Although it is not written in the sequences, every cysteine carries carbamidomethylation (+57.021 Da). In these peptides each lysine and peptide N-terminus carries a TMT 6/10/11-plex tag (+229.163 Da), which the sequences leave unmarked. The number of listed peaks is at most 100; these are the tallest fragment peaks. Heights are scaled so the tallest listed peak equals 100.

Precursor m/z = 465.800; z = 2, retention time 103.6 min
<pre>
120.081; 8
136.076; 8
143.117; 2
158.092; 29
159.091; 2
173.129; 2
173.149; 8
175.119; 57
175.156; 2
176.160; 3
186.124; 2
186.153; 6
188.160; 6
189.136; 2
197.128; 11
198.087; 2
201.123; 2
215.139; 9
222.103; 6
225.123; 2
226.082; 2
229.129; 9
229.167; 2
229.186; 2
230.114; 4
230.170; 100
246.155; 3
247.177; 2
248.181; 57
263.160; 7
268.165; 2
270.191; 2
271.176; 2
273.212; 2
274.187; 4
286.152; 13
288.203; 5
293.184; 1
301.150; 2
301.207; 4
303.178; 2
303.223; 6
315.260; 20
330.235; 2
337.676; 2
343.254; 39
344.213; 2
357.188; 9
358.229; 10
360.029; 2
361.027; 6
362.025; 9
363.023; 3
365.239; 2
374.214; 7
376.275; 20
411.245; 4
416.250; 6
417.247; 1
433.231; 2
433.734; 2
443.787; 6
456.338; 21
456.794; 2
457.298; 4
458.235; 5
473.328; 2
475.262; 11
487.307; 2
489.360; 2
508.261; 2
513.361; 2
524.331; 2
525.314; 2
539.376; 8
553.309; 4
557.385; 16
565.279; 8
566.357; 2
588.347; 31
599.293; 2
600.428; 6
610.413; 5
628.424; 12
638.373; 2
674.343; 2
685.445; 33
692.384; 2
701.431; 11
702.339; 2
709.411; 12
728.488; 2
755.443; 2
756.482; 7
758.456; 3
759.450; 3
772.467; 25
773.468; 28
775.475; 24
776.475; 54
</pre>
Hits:
- LLTAGAR - 0.45
- LTLAGAR - 0.25
These differ by one swap of neighbours.
Precursor neutral mass: 929.585 Da
Peak assignments for the first candidate:
  158.092 y(1)-NH3
  175.119 y(1)
  229.129 y(2)-NH3
  230.114 internal TAG
  230.170 cleaved tag
  246.155 y(2)
  286.152 y(3)-NH3
  301.150 internal TAGA
  303.178 y(3)
  315.260 a(1)
  343.254 b(1)
  357.188 y(4)-NH3
  374.214 y(4)
  456.338 b(2)
  456.794 precursor-H2O^2
  458.235 y(5)-NH3
  475.262 y(5)
  539.376 b(3)-H2O
  557.385 b(3)
  588.347 y(6)
  600.428 a(4)
  610.413 b(4)-H2O
  628.424 b(4)
  685.445 b(5)
  728.488 a(6)
  756.482 b(6)

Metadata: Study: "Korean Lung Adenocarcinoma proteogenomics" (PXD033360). The analysed material came from Homo sapiens. The sample: material: lung tissue; clinical group: never-smoker lung adenocarcinoma without EGFR or ALK alteration; extract: tryptic peptides, high-pH reversed-phase fraction, global proteome; fraction: 13. Digestion protease: trypsin. Instrument: Q Exactive, HCD.